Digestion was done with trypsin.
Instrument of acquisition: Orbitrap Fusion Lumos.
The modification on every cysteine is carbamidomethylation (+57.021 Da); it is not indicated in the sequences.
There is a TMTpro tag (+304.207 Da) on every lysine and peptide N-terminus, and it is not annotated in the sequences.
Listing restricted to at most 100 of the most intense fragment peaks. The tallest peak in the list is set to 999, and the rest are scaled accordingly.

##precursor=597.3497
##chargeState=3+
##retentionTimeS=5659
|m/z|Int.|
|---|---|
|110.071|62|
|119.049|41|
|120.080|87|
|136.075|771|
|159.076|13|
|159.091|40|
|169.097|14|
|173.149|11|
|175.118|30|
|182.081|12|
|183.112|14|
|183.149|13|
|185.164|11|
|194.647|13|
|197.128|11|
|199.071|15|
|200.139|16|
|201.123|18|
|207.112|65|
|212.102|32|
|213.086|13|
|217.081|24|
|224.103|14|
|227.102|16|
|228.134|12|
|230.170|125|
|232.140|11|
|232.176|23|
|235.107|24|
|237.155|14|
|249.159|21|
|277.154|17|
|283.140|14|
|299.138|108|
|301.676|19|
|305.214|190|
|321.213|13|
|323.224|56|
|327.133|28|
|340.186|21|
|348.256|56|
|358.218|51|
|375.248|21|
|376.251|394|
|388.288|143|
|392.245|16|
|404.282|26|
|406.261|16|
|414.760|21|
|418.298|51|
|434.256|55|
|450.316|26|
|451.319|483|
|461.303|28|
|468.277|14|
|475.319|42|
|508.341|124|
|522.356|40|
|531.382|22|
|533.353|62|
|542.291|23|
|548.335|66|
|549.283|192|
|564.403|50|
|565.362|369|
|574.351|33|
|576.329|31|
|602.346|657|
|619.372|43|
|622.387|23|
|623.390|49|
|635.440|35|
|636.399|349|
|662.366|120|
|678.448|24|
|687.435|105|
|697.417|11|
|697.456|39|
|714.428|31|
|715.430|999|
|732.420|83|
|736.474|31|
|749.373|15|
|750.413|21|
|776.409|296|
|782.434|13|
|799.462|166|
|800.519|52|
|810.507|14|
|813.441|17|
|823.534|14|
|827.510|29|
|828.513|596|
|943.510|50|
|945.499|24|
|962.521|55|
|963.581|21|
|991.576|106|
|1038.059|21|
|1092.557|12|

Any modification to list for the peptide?
No modifications to list.

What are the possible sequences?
{"APELLYYANK": "99%"}

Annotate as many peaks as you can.
451.319 -> y1+, 565.362 -> y2+, 636.399 -> y3+, 799.462 -> y4+, 962.521 -> y5+, 376.251 -> b1+, 602.346 -> b3+, 715.430 -> b4+, 828.513 -> b5+, 991.576 -> b6+, 548.335 -> y2-NH3+, 619.372 -> y3-NH3+, 782.434 -> y4-NH3+, 945.499 -> y5-NH3+, 697.417 -> b4-H2O+, 810.507 -> b5-H2O+, 348.256 -> a1+, 574.351 -> a3+, 687.435 -> a4+, 800.519 -> a5+, 963.581 -> a6+, 207.112 -> internal YA-CO, 227.102 -> internal PE, 235.107 -> internal YA, 249.159 -> internal LY-CO, 277.154 -> internal LY, 299.138 -> internal YY-CO, 327.133 -> internal YY, 340.186 -> internal PEL, 136.075 -> immonium Y, 305.214 -> tag ion

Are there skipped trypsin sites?
No site was missed.